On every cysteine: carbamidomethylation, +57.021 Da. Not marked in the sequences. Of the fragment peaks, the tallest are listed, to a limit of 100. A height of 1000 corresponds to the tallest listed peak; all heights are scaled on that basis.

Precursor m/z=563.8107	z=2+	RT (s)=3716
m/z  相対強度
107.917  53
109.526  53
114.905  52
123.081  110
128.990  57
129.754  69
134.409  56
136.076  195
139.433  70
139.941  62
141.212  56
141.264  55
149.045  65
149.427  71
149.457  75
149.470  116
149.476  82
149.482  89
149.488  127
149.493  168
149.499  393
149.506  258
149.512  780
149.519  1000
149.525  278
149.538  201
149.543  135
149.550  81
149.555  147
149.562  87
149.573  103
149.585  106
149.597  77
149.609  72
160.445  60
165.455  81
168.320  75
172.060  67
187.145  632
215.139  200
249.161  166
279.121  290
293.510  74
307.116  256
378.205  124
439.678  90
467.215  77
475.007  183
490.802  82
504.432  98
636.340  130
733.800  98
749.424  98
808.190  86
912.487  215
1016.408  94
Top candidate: TLYIFENVK
Probability correct: 90%
Runners-up: none in contention
PTMs: none
Theoretical neutral mass: 1125.6070 Da
Error: -0.1 ppm
Intensity explained: 18%
Bond coverage: 3 of 8
Protein match: CFAP65-like ninth Ig-like domain-containing protein (PBANKA_0925700, A0A509AQ06)
Position in protein: 385-393
Organism: Plasmodium berghei
Measured neutral mass: 1125.607 Da
Ion assignments:
- 636.340: y5
- 749.424: y6
- 912.487: y7
- 215.139: b2
- 378.205: b3
- 187.145: a2
- 136.076: immonium Y

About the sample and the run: The biological material was derived from Plasmodium berghei ANKA. Proteins separated by SDS-PAGE, 180-220 kDa band excised, in-gel trypsin digestion, TiO2 then Fe-NTA phosphopeptide enrichment; nanoLC C18 90 min gradient, Orbitrap Fusion Lumos DDA with HCD. The protease here was trypsin. Recorded on Orbitrap Fusion Lumos.